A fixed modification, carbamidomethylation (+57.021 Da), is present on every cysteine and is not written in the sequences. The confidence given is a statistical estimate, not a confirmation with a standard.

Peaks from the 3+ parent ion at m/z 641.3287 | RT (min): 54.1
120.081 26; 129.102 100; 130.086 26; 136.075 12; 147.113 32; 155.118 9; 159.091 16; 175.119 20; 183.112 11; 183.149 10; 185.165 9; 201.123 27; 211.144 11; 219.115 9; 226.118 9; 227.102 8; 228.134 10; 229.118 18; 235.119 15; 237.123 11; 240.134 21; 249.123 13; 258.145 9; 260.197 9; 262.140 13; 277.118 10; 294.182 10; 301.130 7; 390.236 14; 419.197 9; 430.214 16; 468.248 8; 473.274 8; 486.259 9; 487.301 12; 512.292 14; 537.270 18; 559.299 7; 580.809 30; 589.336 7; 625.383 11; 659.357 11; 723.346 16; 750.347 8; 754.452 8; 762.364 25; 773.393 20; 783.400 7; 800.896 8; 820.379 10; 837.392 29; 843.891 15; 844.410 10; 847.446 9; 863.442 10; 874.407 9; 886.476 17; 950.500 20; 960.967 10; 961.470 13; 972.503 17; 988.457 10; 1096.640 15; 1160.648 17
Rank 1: VEKEFEPLLNWM[Oxidation]KDK
Conf.: very high, 99%
Monoisotopic mass: 1920.9655 Da; Bond coverage: 11 of 14; Taxon: Homo sapiens
Fragment matches: 129.102 y1-18, 147.113 y1, 580.809 y9^2, 837.392 y6, 201.123 a2, 120.081 imm(F), 130.086 y1-17, 762.364 b6, 240.134 int. EK-18, 773.393 y6-64, 537.270 y4, 229.118 b2, 886.476 y7-64, 972.503 b8, 159.091 imm(W), 430.214 b7^2, 723.346 y5, 235.119 b4-17^2, 390.236 y3, 262.140 y2, 249.123 int. EF-28, 211.144 int. PL, 183.149 int. PL-28, 277.118 int. EF, 228.134 int. LN, 486.259 b4, 419.197 y6^2, 847.446 y13^2, 258.145 int. EK, 227.102 int. EP, 468.248 b4-18, 473.274 y4-64, 301.130 int. NW

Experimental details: The sample is from Homo sapiens. Sample conditions: clinical group: histologically normal; time: fetal; material: gut; extract: basic reversed-phase peptide fractionation; method: basic reversed-phase fractionation, LTQ Orbitrap Elite; fraction: 01. Fragmentation was carried out by HCD.